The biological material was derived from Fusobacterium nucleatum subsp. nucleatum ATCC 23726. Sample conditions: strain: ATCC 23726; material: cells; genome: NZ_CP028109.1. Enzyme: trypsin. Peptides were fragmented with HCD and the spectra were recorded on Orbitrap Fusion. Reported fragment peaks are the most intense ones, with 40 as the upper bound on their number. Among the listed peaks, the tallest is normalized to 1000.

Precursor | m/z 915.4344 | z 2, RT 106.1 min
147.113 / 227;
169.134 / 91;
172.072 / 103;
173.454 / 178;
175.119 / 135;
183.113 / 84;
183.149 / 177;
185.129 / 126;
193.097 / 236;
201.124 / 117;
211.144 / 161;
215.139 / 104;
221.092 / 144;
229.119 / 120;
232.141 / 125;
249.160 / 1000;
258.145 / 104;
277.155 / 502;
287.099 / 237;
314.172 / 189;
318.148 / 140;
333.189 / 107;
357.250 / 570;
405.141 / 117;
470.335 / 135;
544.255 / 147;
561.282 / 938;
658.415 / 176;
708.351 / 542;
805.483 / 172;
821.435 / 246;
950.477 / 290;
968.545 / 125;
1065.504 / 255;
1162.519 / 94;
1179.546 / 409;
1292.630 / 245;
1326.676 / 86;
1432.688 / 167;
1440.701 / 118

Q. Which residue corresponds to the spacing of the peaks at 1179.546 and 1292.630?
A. With a residue mass of 113.084, leucine or isoleucine (L/I) matches the gap of 113.084.

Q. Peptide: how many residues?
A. Residue count: 16.

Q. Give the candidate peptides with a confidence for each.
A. GYLGM(ox)LNDEIFPMTGR - confident

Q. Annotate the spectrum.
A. [(561.282, "y5"), (708.351, "y6"), (1179.546, "y10"), (950.477, "y8"), (1065.504, "y9"), (821.435, "y7"), (1292.630, "y11"), (193.097, "a2"), (1432.688, "y13-CH4SO"), (544.255, "y5-NH3"), (221.092, "b2"), (318.148, "int(LGM(ox))"), (175.119, "y1"), (232.141, "y2"), (333.189, "y3"), (1162.519, "y10-NH3")]
Probably mixed in: IYLDGDNAYFSTLPIK/2 at m/z 915.47, with y1 147.113, b2 277.155, y3 357.250, y4 470.335, y6 658.415, y7 805.483, y8 968.545, y13 1440.701